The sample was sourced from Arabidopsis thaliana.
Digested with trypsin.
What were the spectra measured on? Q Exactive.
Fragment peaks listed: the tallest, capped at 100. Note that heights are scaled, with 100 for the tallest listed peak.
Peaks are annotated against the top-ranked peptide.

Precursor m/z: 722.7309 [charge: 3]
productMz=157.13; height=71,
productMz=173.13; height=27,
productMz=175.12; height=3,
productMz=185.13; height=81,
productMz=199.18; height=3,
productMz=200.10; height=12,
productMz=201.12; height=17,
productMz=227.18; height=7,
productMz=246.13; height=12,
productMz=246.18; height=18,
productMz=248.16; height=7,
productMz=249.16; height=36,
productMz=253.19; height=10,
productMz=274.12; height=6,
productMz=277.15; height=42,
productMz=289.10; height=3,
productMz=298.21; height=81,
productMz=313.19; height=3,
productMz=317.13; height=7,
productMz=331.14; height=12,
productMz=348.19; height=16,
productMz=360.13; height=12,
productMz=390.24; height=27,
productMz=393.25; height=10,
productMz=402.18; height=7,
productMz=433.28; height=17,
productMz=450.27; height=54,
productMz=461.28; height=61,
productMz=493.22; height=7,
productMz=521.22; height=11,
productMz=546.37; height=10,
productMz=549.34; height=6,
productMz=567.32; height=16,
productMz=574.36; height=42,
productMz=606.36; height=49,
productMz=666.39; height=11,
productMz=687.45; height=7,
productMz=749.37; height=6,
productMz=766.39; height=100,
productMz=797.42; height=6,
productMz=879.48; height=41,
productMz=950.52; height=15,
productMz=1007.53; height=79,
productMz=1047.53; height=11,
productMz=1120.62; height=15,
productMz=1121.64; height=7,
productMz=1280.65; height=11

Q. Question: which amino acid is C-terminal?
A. K, lysine.

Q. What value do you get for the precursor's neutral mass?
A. Take the m/z, subtract 1.00728, multiply what remains by 3, and you get 2165.171 Da.

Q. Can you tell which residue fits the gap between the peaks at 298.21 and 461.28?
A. The gap amounts to 163.07; the matching residue is tyrosine (Y) at residue mass 163.06.

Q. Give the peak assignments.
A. 157.13 a2+, 185.13 b2+, 199.18 internal LL-CO, 200.10 internal AQ, 227.18 internal LL, 246.13 internal C(+57.02)L-CO, 246.18 y2+, 249.16 internal LY-CO, 274.12 internal C(+57.02)L, 277.15 internal LY, 289.10 internal QC(+57.02), 298.21 b3+, 313.19 internal IAQ, 317.13 internal C(+57.02)GV, 331.14 internal C(+57.02)LG, 360.13 internal AQC(+57.02), 390.24 internal LLY, 393.25 y3+, 433.28 a4+, 450.27 y4+, 461.28 b4+, 546.37 a5+, 549.34 y5+, 574.36 b5+, 606.36 y6+, 687.45 b6+, 749.37 y7-NH3+, 766.39 y7+, 879.48 y8+, 950.52 y9+, 1007.53 y10+, 1120.62 y11+, 1280.65 y12+

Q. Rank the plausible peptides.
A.
- ALLYIIAQC(+57.02)LGAIC(+57.02)GVGFVK 0.99

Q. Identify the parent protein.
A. Aquaporin PIP2-1 (PIP2-1, P43286), residues 125 to 144; the same sequence is also encoded elsewhere (other genes: 1).